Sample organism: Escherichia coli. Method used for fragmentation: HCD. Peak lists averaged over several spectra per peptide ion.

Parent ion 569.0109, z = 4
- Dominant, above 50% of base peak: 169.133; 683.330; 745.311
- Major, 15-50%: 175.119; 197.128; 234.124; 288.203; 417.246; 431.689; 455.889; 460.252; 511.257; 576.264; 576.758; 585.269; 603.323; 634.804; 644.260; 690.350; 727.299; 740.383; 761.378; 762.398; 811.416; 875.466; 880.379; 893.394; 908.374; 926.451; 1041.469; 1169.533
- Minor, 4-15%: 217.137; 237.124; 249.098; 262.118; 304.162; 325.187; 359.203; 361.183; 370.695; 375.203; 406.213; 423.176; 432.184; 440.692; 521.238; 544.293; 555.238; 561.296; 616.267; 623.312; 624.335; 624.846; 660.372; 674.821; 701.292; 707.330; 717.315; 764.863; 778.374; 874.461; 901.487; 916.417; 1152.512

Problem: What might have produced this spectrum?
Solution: GERN(+0.98)GETYPVQDDAHWLER (almost certain, 99%)

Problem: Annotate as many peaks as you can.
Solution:
PV-CO internal	169.133
y1	175.119
PV internal	197.128
y2	304.162
PVQ internal	325.187
y5++	370.695
y6++	406.213
y3	417.246
y11+++	455.889
y8++	521.238
PVQDD internal	555.238
y9-H2O++	576.264
y9-NH3++	576.758
y9++	585.269
y4	603.323
a6	616.267
y10++	634.804
b6	644.260
y11-NH3++	674.821
y11++	683.330
a7	717.315
b7-H2O	727.299
y5	740.383
b7	745.311
y12++	764.863
y6	811.416
a8	880.379
b8	908.374
y7	926.451
y8	1041.469
y9-NH3	1152.512
y9	1169.533

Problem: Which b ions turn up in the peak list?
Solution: b6, b7 and b8.

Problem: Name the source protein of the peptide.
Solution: Altronate oxidoreductase (uxaB, P0A6L7), residues 402 to 420.

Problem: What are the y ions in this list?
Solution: y1, y2, y3, y4, y5, y6, y7, y8, y9, y10, y11 and y12.

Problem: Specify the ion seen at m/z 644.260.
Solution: At m/z 644.260: b6, corresponding to the first 6 residues (GERNGE), charge 1+.